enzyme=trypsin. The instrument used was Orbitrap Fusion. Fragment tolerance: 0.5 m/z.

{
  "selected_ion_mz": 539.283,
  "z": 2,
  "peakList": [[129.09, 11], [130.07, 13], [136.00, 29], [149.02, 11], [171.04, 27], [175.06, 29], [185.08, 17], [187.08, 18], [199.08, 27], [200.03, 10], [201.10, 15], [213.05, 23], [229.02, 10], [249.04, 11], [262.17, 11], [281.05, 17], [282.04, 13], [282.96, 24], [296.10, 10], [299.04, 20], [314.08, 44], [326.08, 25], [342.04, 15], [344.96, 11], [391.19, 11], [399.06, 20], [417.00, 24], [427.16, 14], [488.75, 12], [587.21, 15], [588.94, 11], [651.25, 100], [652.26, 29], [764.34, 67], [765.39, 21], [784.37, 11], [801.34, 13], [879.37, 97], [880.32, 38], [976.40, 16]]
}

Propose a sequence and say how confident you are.
TPDILFSER
Confidence in the match: confident, 99%
Lower-ranked matches: none found

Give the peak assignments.
171.04 is a(2) | 175.06 is y(1) | 199.08 is b(2) | 296.10 is b(3)-H2O | 314.08 is b(3) | 326.08 is y(5)²⁺ | 391.19 is y(3) | 427.16 is b(4) | 488.75 is y(8)²⁺ | 651.25 is y(5) | 652.26 is y(5) iso1 | 764.34 is y(6) | 765.39 is y(6) iso1 | 879.37 is y(7) | 880.32 is y(7) iso1 | 976.40 is y(8)

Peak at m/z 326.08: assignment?
You are looking at y(5)²⁺ at m/z 326.08, which corresponds to the last 5 residues (LFSER), charge 2+.

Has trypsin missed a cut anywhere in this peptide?
Missed cleavages: none.

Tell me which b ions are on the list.
b2, b3 and b4.

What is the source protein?
Extracellular solute-binding protein, family 1 (Tery_4188, Q10X32), residues 95 to 103.